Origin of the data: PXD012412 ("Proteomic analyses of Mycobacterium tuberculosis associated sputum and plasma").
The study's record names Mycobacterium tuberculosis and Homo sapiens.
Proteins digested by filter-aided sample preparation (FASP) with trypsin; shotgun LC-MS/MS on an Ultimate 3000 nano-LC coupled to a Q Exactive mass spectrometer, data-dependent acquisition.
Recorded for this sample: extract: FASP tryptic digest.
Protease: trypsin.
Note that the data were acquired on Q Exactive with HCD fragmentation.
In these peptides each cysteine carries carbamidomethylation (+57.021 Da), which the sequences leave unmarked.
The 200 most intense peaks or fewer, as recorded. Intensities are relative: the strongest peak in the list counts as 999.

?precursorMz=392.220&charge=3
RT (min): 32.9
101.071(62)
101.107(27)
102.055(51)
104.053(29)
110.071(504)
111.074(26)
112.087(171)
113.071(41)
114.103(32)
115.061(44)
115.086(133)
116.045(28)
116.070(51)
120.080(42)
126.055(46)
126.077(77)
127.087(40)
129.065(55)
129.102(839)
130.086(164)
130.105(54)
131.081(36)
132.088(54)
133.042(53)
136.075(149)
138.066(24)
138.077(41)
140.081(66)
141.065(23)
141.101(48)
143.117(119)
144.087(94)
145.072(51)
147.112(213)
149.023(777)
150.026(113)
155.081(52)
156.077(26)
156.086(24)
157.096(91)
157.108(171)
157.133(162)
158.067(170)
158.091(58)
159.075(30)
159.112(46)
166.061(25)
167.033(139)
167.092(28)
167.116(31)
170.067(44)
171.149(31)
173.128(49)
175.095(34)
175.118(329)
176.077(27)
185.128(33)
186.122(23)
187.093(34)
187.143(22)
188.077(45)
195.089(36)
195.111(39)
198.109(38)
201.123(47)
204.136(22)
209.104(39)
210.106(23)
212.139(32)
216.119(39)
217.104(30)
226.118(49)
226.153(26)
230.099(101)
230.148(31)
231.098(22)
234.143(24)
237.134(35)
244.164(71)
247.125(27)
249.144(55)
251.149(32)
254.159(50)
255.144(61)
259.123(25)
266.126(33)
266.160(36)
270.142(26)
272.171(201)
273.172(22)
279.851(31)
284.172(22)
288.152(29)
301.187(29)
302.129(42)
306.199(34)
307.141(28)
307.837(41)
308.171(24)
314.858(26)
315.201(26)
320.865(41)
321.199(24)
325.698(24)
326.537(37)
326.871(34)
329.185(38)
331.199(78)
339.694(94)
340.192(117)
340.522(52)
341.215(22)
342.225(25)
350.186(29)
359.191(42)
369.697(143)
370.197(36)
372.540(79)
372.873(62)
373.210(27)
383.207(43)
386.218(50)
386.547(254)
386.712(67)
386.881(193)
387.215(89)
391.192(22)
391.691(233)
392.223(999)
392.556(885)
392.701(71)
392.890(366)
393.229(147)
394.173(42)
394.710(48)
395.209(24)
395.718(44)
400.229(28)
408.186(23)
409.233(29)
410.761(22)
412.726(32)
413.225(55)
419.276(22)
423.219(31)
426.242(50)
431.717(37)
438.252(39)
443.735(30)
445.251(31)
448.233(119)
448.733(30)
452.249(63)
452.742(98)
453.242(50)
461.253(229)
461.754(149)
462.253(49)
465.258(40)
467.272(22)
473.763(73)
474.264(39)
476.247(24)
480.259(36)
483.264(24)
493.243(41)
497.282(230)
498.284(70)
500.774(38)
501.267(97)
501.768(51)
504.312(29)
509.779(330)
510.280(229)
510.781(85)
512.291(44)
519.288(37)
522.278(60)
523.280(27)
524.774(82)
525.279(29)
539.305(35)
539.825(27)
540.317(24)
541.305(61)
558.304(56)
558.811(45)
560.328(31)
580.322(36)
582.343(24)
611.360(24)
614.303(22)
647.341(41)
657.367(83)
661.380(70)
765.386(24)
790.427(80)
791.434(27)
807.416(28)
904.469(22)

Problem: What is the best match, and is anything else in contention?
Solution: {"RPPGGGRPQPR": "almost certain"}

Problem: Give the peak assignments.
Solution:
m/z 175.118: y1
m/z 272.171: y2
m/z 400.229: y3
m/z 497.282: y4
m/z 249.144: y4 2+
m/z 412.726: y8 2+
m/z 461.253: y9 2+
m/z 307.837: y9 3+
m/z 509.779: y10 2+
m/z 254.159: b2
m/z 465.258: b5
m/z 522.278: b6
m/z 339.694: b7 2+
m/z 452.249: b9 2+
m/z 500.774: b10 2+
m/z 157.108: y1-H2O
m/z 158.091: y1-NH3
m/z 255.144: y2-NH3
m/z 383.207: y3-NH3
m/z 480.259: y4-NH3
m/z 807.416: y8-NH3
m/z 904.469: y9-NH3
m/z 452.742: y9-NH3 2+
m/z 501.267: y10-NH3 2+
m/z 237.134: b2-NH3
m/z 448.233: b5-NH3
m/z 443.735: b9-NH3 2+
m/z 386.218: precursor-H2O 3+
m/z 386.547: precursor-NH3 3+
m/z 392.223: precursor 3+
m/z 101.071: immonium Q
m/z 112.087: immonium R-NH3
m/z 273.172: y2 isotope
m/z 308.171: y9 3+ isotope
m/z 386.881: precursor-NH3 3+ isotope
m/z 387.215: precursor-NH3 3+ 2nd isotope
m/z 392.556: precursor 3+ isotope
m/z 392.890: precursor 3+ 2nd isotope
m/z 453.242: y9-NH3 2+ isotope
m/z 461.754: y9 2+ isotope
m/z 462.253: y9 2+ 2nd isotope
m/z 498.284: y4 isotope
m/z 501.768: y10-NH3 2+ isotope
m/z 510.280: y10 2+ isotope
m/z 510.781: y10 2+ 2nd isotope
m/z 523.280: b6 isotope